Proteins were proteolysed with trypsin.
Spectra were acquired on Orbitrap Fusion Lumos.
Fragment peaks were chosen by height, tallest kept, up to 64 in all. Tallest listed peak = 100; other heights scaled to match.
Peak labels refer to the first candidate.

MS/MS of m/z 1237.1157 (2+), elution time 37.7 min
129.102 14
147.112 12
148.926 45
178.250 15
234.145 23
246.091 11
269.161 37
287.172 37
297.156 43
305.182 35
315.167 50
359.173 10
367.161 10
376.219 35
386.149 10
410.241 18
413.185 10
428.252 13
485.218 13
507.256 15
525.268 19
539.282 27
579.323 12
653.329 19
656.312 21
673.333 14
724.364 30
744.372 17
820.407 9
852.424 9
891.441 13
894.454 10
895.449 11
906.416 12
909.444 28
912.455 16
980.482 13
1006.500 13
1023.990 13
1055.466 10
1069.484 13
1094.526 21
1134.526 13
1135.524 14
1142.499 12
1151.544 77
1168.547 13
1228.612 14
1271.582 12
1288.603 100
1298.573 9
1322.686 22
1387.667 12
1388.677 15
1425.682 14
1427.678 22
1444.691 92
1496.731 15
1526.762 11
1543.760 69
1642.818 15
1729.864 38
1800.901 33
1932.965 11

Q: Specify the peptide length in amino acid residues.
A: The peptide has 26 residues.

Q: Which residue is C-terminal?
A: K (lysine).

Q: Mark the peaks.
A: y1 +K 147.11; y2 +S 234.15; y3 +A 305.18; y4 +A 376.22; y5 +Y 539.28; y6 +N 653.33; y7 +A 724.36; y8 +Q 852.42; y9 +G 909.44; y10 +A 980.48; y11 +N 1094.53; y12 +G 1151.54; y13 +H 1288.60; y14 +V 1387.67; y15 +G 1444.69; y16 +V 1543.76; y17 +V 1642.82; y18 +S 1729.86; y19 +A 1800.90; b4 315.17; b5 +I 428.25; b7 +NM 673.33; b8 +A 744.37; b14 1322.69; y1-H2O 129.10; y3-H2O 287.17; y9-H2O 891.44; y12-NH3 1134.53; y13-NH3 1271.58; y15-NH3 1427.68; b4-H2O 297.16; b5-H2O 410.24; b6-NH3 525.27; b7-NH3 656.31; b10-H2O 912.46; precursor-NH3^2 1228.61; internal NM 246.09; internal INM 359.17; y12-NH3 M+1 1135.52; y14 M+1 1388.68

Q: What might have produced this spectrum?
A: GGSIINMASVVGVHGNAGQANYAASK
Confidence: 0.99

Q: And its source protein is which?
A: 3-oxoacyl-[acyl-carrier-protein] reductase (fabG, A0A0H5BA35), residues 135 to 160.

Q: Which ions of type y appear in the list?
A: y1, y2, y3, y4, y5, y6, y7, y8, y9, y10, y11, y12, y13, y14, y15, y16, y17, y18 and y19.

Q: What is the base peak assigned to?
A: The ion y13 accounts for m/z 1288.603: the last 13 residues (HGNAGQANYAASK), charge 1+.